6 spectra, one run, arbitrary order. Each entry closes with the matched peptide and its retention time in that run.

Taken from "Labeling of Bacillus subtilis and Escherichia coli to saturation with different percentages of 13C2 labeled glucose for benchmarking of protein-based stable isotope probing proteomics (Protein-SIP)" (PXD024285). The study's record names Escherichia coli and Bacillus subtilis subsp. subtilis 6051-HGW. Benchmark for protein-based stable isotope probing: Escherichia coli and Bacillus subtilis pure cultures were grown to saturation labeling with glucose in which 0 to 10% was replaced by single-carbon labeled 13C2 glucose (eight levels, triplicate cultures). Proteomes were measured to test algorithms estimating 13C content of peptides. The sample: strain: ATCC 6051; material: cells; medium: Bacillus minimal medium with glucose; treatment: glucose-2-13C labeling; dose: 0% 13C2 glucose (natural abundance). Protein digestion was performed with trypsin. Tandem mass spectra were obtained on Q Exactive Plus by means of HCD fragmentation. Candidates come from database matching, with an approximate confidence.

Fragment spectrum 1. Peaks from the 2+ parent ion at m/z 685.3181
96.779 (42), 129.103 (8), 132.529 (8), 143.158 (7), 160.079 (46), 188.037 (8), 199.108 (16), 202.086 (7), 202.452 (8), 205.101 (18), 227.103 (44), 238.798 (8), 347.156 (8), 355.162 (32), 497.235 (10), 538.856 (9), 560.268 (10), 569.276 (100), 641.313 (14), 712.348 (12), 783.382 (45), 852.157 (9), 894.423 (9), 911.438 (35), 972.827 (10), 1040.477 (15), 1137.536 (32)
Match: MTPEQAATYTEK
Conf.: near certain, 99%
Not ruled out: n/a
Fragment assignments:
199.108	internal-TP
205.101	a2
227.103	internal-PE
355.162	internal-PEQ
497.235	internal-PEQAA
560.268	y10-H2O^2+
569.276	y10^2+
641.313	y5
712.348	y6
783.382	y7
894.423	y8-NH3
911.438	y8
1040.477	y9
1137.536	y10
Retention time: 52.0 min

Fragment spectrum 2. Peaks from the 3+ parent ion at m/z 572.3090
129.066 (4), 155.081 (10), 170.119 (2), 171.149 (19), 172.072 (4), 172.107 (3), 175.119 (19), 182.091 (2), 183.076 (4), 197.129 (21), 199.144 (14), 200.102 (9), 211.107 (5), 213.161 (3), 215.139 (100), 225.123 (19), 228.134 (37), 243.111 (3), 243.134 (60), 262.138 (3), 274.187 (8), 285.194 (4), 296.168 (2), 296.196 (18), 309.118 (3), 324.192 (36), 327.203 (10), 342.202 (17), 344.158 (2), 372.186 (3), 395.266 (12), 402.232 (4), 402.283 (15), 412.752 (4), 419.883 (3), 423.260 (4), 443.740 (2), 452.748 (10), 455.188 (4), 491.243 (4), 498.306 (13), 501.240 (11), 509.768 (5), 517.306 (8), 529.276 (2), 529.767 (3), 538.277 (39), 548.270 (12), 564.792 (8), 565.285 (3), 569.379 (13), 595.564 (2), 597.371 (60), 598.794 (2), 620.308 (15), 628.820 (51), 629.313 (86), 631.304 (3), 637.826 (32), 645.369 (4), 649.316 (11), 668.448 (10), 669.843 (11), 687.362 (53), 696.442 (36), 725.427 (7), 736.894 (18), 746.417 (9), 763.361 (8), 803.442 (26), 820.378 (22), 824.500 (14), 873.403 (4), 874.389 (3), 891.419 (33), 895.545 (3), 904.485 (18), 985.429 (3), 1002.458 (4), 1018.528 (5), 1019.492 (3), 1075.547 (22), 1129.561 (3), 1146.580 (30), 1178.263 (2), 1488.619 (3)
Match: VRELVVQAGNTGTQDK
Conf.: near certain, 99%
Not ruled out: n/a
Fragment assignments:
243.111	internal-AGN
262.138	y2
324.192	internal-ELV-H2O
327.203	internal-VVQ
342.202	internal-ELV
344.158	internal-AGNT
372.186	y3-H2O
412.752	b7^2+
491.243	y4
498.306	b4
501.240	y10-H2O^2+
548.270	y5
569.379	a5
597.371	b5
631.304	y6-H2O
649.316	y6
668.448	a6
696.442	b6
763.361	y7
820.378	y8
824.500	b7
873.403	y9-H2O
874.389	y9-NH3
891.419	y9
895.545	b8
1002.458	y10-NH3
1019.492	y10
Retention time: 46.4 min

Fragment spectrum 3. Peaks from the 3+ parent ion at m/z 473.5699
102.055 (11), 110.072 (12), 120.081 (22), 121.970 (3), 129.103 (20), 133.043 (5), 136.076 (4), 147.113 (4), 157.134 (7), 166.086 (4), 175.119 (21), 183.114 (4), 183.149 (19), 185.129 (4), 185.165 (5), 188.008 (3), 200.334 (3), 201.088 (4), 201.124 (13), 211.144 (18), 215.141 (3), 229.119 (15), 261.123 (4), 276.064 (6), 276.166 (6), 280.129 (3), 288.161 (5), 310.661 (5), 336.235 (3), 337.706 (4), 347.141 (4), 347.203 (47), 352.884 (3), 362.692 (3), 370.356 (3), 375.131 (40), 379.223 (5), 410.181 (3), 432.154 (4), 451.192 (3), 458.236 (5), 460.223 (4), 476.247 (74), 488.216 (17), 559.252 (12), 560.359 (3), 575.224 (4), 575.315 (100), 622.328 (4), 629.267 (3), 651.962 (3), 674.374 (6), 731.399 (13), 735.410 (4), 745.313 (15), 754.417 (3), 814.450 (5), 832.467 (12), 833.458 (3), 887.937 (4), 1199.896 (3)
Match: C(+57.02)DVIAEGVVEATR
Conf.: near certain, 99%
Not ruled out: n/a
Fragment assignments:
102.055	immonium E
133.043	a1
157.134	internal-IA-CO
175.119	y1
185.129	internal-IA
201.088	internal-AE
201.124	internal-VE-CO
229.119	internal-VE
276.064	b2
276.166	y2
288.161	y5^2+
347.141	a3
347.203	y3
375.131	b3
458.236	y4-H2O
460.223	a4
476.247	y4
488.216	b4
559.252	b5
575.315	y5
674.374	y6
731.399	y7
745.313	b7
Retention time: 72.2 min

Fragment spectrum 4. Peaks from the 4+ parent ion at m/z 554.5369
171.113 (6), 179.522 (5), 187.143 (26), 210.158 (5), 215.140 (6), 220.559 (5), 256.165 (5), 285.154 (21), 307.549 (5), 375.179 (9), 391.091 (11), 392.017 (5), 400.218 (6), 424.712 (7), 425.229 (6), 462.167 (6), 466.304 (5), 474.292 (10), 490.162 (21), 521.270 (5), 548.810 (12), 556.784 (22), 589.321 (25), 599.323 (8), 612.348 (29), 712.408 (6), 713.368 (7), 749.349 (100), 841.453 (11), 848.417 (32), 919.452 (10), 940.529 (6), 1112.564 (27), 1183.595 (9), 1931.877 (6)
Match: LGNLDAEKAEAIAAVC(+57.02)DDVLK
Conf.: near certain, 99%
Not ruled out: n/a
Fragment assignments:
171.113	b2
256.165	internal-AIA
285.154	b3
375.179	y6^2+
391.091	internal-C(+57.02)DD
400.218	internal-AEKA
424.712	y7^2+
474.292	y4
490.162	internal-VC(+57.02)DD
521.270	b10^2+
556.784	b11^2+
589.321	y5
749.349	y6
841.453	b8
848.417	y7
919.452	y8
1112.564	b11
Retention time: 90.3 min

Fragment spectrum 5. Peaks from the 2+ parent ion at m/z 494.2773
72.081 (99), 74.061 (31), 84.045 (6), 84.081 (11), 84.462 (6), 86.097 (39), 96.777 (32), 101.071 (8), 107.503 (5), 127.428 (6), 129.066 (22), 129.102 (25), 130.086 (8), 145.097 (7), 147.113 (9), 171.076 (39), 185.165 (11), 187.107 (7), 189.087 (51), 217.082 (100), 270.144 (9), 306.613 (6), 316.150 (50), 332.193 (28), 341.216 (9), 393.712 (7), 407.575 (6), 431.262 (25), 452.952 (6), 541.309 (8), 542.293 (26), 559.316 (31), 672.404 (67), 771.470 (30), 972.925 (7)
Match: TDVLQVGQK
Conf.: near certain, 99%
Not ruled out: n/a
Fragment assignments:
72.081	immonium V
74.061	a1
84.045	immonium Q-NH3
84.081	immonium K-NH3
86.097	immonium L/I
101.071	immonium Q
129.102	y1-H2O
130.086	y1-NH3
147.113	y1
189.087	a2
217.082	b2
316.150	b3
332.193	y3
341.216	internal-VLQ
431.262	y4
542.293	y5-NH3
559.316	y5
672.404	y6
771.470	y7
Retention time: 50.4 min

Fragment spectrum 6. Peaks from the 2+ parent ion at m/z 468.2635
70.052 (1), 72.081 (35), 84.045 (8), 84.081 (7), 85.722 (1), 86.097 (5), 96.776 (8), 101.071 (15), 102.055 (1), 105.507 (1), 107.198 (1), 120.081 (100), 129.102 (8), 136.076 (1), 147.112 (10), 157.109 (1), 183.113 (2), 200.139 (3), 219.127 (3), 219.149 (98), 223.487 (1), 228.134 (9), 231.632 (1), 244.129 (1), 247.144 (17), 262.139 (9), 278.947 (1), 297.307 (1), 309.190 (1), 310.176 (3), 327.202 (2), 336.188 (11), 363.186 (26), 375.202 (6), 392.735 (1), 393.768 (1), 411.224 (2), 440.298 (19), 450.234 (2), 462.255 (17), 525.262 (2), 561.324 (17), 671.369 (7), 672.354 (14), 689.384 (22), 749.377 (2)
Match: FVQVVTDK
Conf.: near certain, 99%
Not ruled out: n/a
Fragment assignments:
72.081	immonium V
84.045	immonium Q-NH3
84.081	immonium K-NH3
101.071	immonium Q
120.081	immonium F
129.102	y1-H2O
147.112	y1
200.139	internal-VQ-CO
219.149	a2
228.134	internal-VQ
231.632	y4^2+
244.129	y2-H2O
247.144	b2
262.139	y2
327.202	internal-VQV
336.188	y6-H2O^2+
363.186	y3
375.202	b3
462.255	y4
561.324	y5
671.369	y6-H2O
672.354	y6-NH3
689.384	y6
Retention time: 50.6 min